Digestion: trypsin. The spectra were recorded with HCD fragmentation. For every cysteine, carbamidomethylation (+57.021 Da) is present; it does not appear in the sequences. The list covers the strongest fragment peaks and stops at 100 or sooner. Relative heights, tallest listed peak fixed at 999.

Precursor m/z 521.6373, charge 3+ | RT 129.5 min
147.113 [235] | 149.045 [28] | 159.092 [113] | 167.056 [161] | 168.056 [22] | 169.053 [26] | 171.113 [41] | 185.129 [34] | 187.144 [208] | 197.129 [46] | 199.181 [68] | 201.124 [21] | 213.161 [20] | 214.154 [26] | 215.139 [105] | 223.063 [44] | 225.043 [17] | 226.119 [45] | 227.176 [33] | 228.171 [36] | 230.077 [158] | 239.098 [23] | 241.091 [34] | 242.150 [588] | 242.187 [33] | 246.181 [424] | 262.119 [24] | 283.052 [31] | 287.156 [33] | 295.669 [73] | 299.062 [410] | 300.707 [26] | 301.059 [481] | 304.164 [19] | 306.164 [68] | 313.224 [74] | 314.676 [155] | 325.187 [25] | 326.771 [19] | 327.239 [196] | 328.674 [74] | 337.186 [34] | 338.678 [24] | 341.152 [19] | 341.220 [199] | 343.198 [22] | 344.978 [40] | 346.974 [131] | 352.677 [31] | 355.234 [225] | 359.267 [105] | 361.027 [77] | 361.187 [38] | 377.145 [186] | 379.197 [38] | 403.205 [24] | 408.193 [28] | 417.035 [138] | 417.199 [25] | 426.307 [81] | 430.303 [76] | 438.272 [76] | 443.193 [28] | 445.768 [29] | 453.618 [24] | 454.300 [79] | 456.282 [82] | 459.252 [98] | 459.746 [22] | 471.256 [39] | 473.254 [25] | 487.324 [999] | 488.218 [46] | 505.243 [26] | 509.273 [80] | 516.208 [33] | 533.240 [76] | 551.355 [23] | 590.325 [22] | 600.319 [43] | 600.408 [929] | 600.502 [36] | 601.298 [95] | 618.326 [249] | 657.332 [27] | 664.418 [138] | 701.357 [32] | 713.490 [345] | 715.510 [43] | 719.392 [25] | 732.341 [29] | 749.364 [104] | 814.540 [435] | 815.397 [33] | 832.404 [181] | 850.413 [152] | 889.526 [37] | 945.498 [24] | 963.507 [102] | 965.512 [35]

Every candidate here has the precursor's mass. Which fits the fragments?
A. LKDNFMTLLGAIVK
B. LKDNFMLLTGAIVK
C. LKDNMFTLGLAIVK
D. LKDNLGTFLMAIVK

A. b and y ions matched: 15 for A, 10 for B, 13 for C and 6 for D.

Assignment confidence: 0.99
Interpreted peaks: {"y5": 487.324, "y6": 600.408, "LGA internal": 242.150, "y8": 814.540, "y2": 246.181, "y7": 713.490, "b5": 618.326, "y1": 147.113, "LLGA internal": 355.234, "TL-28 internal": 187.144, "GAIV internal": 341.220, "DNF internal": 377.145, "b7-18": 832.404, "DN internal": 230.077, "b7": 850.413, "y3": 359.267, "TL internal": 215.139, "b6": 749.364, "b8": 963.507, "b5-17": 601.298, "y4": 430.303, "LL-28 internal": 199.181, "TL-18 internal": 197.129, "b5-18": 600.319, "LG internal": 171.113, "b4": 471.256, "y2-18": 228.171, "AI internal": 185.129, "b2": 242.187, "LL internal": 227.176, "b6-17": 732.341, "y6^2+": 300.707, "KDNF internal": 505.243, "b7-17^2+": 417.199, "NF internal": 262.119, "IV internal": 213.161}